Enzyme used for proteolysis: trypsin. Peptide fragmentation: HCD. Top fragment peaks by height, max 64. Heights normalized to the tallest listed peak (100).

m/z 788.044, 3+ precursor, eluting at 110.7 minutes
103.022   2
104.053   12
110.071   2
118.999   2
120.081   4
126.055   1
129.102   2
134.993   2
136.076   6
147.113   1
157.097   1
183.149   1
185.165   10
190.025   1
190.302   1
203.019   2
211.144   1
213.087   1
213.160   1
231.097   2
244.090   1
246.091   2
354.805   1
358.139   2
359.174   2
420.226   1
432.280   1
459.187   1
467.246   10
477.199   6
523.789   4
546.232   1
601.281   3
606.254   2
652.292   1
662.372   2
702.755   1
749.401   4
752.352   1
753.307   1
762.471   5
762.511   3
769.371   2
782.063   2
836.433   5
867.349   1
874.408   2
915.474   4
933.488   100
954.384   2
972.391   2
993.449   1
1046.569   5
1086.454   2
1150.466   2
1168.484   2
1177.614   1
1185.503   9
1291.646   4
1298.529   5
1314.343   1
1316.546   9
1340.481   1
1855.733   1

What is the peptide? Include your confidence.
ETYTFENSVNMLPSSTEVSVK (prob. 0.99)

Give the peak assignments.
- y1, 147.113
- y4, 432.280
- y6, 662.372
- y7, 749.401
- y8, 836.433
- y9, 933.488
- y9^2+, 467.246
- y10, 1046.569
- y10^2+, 523.789
- y11, 1177.614
- y12, 1291.646
- b2, 231.097
- b8, 972.391
- b10, 1185.503
- b11, 1316.546
- y1-H2O, 129.102
- y9-H2O, 915.474
- b2-H2O, 213.087
- b4-H2O, 477.199
- b6-H2O, 753.307
- b7-H2O, 867.349
- b8-H2O, 954.384
- b10-NH3, 1168.484
- b11-H2O, 1298.529
- int(LP-CO), 183.149
- int(LP), 211.144
- int(EN), 244.090
- int(NM), 246.091
- int(NML), 359.174
- int(PSSTEV), 601.281
- immonium M, 104.053
- immonium F, 120.081
- immonium Y, 136.076

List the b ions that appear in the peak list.
b2, b8, b10 and b11.

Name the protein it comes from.
Centromere protein C (CENPC, Q03188), residues 182 to 202.

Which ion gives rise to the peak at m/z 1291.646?
m/z 1291.646 is due to y12, that is, the last 12 residues (NMLPSSTEVSVK), charge 1+.

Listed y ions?
y1, y4, y6, y7, y8, y9, y10, y11 and y12.